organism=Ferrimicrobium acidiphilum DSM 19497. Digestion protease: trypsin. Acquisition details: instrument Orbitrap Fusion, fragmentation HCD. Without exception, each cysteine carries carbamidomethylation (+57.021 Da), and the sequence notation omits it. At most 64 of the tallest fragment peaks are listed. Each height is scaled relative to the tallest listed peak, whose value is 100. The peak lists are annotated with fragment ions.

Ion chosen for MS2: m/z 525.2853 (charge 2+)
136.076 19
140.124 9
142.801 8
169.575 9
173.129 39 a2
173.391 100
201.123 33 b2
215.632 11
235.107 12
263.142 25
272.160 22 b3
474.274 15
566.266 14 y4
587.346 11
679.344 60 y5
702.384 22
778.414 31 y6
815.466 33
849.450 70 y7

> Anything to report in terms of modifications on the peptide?
Yes. Reportable: deamidation on N8.

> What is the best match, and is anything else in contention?
SLAVIEFN[Deamidated]R [probable]

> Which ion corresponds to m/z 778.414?
The peak at m/z 778.414 is assigned to y6, which represents the last 6 residues (VIEFNR), charge 1+.

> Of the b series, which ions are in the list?
b2 and b3.

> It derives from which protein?
Small ribosomal subunit protein uS4 (rpsD, A0A0D8FYR5), residues 154 to 162.